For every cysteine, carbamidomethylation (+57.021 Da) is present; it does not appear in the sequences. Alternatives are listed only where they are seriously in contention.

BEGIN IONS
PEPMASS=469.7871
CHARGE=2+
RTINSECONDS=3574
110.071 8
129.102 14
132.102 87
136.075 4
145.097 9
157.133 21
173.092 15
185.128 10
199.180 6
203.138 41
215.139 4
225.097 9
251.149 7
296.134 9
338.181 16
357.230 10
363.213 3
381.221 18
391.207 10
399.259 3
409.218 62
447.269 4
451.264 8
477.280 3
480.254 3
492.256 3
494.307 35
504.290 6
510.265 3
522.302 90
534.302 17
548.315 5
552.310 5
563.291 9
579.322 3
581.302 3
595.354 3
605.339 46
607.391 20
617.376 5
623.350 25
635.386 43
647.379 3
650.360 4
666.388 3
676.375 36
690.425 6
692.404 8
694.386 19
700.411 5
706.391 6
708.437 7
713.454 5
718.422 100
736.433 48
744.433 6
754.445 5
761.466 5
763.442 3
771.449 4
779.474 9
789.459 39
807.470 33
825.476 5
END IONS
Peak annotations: [(132.102, "y1 +L"), (203.138, "y2 +A"), (754.445, "y7"), (825.476, "y8 +A"), (185.128, "b2 +LA"), (409.218, "b4 +SH"), (522.302, "b5 +I"), (635.386, "b6 +L"), (736.433, "b7 +T"), (807.470, "b8 +A"), (399.259, "y4-H2O"), (391.207, "b4-H2O"), (504.290, "b5-H2O"), (617.376, "b6-H2O"), (718.422, "b7-H2O"), (789.459, "b8-H2O"), (157.133, "a2"), (381.221, "a4"), (494.307, "a5"), (607.391, "a6"), (708.437, "a7"), (779.474, "a8"), (145.097, "TA-CO internal"), (173.092, "TA internal"), (215.139, "LT internal"), (225.097, "SH internal"), (251.149, "HI internal"), (296.134, "ASH internal"), (338.181, "SHI internal"), (451.264, "SHIL internal"), (110.071, "imm H")]
Peptide: LASHILTAL
ID confidence: 60%
Could also be: ALSHILTAL - 35%
Measured neutral mass: 937.560 Da

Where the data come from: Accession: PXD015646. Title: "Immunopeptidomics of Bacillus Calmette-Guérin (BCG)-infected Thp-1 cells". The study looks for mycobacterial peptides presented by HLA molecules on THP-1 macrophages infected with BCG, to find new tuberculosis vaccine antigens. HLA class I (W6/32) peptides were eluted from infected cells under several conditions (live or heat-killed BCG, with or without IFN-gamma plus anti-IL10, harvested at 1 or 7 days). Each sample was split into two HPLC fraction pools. The sample: organism: Homo sapiens infected with Mycobacterium bovis BCG; strain: THP-1; material: macrophage-like cells (PMA-differentiated); treatment: infection with BCG-GFP; extract: HLA class I-bound peptides (W6/32 immunoprecipitation); fraction: pooled even HPLC fractions. No protease was used to prepare these peptides. These spectra were measured on Orbitrap Fusion Lumos.